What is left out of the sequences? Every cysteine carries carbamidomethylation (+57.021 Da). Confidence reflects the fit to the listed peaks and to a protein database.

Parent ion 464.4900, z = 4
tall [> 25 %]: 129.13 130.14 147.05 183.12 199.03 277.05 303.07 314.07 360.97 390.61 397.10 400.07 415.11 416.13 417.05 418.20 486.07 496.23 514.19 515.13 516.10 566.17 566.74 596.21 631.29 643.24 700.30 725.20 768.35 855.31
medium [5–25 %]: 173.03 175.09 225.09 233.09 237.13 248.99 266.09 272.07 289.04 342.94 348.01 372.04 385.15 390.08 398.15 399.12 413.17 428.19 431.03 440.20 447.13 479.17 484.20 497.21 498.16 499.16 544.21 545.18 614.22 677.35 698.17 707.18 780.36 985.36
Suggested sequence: TPTDVPLFESHSHFIK
Match probability: 99%
Next best: none close
Modified residues: none | Monoisotopic mass: 1853.9312 Da | Share of listed intensity explained: 30% | Bonds covered: 8 of 15 | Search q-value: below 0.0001 | Order not fixed by the main ion series: T1-P2, T3-D4, P6-L7, F8-E9, S12-I15
Interpreted peaks: {"b5": 514.19, "b4": 415.11, "y5": 631.29, "b2": 199.03, "y1": 147.05, "y7": 855.31, "y9²⁺": 566.74, "y1-H2O": 129.13, "b4-H2O": 397.10, "b4 iso1": 416.13, "b5-H2O": 496.23, "y6": 768.35, "y7²⁺": 428.19, "a3": 272.07, "y4 or b10²⁺": 544.21}

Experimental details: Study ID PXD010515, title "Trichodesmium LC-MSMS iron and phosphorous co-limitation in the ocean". Sample: Trichodesmium erythraeum IMS101. The sample: strain: IMS101. Protease for the digest: trypsin. Source instrument: Orbitrap Fusion. Fragment masses are of low resolution, good to about 0.5 m/z.